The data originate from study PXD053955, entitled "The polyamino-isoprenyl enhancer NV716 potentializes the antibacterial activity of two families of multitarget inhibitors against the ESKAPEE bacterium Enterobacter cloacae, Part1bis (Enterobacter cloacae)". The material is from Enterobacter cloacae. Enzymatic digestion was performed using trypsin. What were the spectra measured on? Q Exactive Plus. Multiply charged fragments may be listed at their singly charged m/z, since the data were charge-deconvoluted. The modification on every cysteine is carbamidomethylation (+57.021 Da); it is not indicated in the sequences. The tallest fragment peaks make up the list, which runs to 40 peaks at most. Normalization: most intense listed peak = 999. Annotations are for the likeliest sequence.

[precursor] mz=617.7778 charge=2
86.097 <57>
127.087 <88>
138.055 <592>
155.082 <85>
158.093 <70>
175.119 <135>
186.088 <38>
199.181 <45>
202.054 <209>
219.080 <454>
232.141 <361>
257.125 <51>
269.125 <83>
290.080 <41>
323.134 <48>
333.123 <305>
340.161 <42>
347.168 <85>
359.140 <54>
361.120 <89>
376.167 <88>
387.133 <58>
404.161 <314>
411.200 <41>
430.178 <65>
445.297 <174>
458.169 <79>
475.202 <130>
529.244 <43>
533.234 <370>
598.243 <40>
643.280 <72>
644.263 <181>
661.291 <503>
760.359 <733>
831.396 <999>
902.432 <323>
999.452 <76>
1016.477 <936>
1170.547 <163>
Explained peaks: b2-CH4SO+ at 155.082, y1-NH3+ at 158.093, y1+ at 175.119, NA internal at 186.088, b2+ at 219.080, y2+ at 232.141, NAA internal at 257.125, b3-CH4SO+ at 269.125, b3+ at 333.123, b4-CH4SO+ at 340.161, y3+ at 347.168, a4+ at 376.167, b4-NH3+ at 387.133, b4+ at 404.161, b5-CH4SO+ at 411.200, b5-NH3+ at 458.169, b5+ at 475.202, y5+ at 533.234, y6-H2O+ at 643.280, y6-NH3+ at 644.263, y6+ at 661.291, y7+ at 760.359, y8+ at 831.396, y9+ at 902.432, y10-NH3+ at 999.452, y10+ at 1016.477
Peptide call: AM[Oxidation]NAAVQGEDGR
Estimated probability: 0.99
Next best: none
Calculated monoisotopic mass: 1233.5408 Da
Precursor mass error: +0.2 ppm
Bonds covered: 9 of 11
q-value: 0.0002
Source protein: Proline--tRNA ligase (proS, A0ABD0BY45)
Species: Enterobacter cloacae
Observed mass: 1233.541 Da
Residues the ladder does not order: A1-M2, G8-E9